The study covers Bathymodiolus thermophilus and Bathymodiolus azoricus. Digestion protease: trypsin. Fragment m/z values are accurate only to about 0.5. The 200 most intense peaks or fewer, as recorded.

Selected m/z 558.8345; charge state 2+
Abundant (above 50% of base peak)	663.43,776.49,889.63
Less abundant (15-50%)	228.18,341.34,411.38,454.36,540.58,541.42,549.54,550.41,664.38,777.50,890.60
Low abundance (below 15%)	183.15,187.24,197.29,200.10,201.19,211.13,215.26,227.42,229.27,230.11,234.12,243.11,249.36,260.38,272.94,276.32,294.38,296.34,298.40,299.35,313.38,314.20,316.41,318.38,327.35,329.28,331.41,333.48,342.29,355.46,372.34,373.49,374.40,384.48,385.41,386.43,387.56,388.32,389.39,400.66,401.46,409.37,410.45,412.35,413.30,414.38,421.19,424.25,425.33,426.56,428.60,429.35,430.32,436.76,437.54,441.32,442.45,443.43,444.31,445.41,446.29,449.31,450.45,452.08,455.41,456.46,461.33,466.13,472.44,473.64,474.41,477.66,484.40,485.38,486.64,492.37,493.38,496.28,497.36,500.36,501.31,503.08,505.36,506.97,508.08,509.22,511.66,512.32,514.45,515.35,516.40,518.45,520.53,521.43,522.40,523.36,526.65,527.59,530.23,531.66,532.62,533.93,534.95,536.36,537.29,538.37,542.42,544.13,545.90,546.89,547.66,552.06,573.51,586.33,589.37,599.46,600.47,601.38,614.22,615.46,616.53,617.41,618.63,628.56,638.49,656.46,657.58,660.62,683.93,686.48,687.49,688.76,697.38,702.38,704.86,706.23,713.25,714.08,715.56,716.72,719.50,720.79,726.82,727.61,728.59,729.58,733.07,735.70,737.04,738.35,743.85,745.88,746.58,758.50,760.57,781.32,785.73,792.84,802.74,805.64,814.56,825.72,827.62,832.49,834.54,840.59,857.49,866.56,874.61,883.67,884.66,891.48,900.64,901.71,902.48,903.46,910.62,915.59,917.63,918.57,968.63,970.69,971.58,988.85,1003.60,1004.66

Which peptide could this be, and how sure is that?
LNIITTQVSK
Probability correct: 99%

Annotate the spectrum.
211.13: b(2)-NH3
228.18: b(2)
341.34: b(3)
454.36: b(4)
455.41: b(4) iso1
461.33: y(4)
549.54: precursor-H2O++
656.46: b(6)
663.43: y(6)
664.38: y(6) iso1
776.49: y(7)
777.50: y(7) iso1
866.56: b(8)-NH3
883.67: b(8)
889.63: y(8)
890.60: y(8) iso1
970.69: b(9)
971.58: b(9) iso1
1003.60: y(9)
1004.66: y(9) iso1

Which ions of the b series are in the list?
b2, b3, b4, b6, b8 and b9.

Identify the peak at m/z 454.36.
m/z 454.36 = b(4); the first 4 residues (LNII), charge 1+.